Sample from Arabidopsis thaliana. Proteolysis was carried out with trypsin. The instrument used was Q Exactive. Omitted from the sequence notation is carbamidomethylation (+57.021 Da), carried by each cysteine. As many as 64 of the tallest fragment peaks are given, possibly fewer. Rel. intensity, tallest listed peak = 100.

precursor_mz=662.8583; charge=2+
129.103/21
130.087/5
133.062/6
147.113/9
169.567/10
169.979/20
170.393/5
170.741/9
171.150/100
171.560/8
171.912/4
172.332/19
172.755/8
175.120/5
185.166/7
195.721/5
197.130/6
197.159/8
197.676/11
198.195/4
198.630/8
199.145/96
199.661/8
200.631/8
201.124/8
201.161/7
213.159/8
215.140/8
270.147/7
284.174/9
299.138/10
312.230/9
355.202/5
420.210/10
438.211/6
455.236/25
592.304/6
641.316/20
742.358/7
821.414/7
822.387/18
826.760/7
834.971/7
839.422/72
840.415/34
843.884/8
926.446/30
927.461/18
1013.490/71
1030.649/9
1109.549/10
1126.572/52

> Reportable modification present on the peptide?
The answer is no.

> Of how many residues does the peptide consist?
Number of residues: 12.

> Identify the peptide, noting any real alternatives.
#1 VVISSPTWGNHK, 0.99

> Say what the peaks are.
{"171.150": "a2+", "199.145": "b2+", "839.422": "y7+", "1013.490": "y9+", "1126.572": "y10+", "926.446": "y8+", "455.236": "y4+", "129.103": "y1-H2O+", "641.316": "y5+", "822.387": "y7-NH3+", "420.210": "y7++", "1109.549": "y10-NH3+", "284.174": "y2+", "312.230": "b3+", "147.113": "y1+", "213.159": "internal VI", "201.124": "internal IS", "821.414": "y7-H2O+", "185.166": "internal VI-CO", "742.358": "y6+", "438.211": "y4-NH3+", "130.087": "y1-NH3+"}

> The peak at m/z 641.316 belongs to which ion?
The peak at m/z 641.316 is y5+: the last 5 residues (WGNHK), charge 1+.

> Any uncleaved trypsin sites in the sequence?
None.

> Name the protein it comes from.
Aspartate aminotransferase, chloroplastic (ASP5, P46248), residues 174 to 185; it is shared, with other genes numbering 2.

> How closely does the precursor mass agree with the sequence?
The mass error is +6.4 ppm, as the calculated m/z is 662.8540.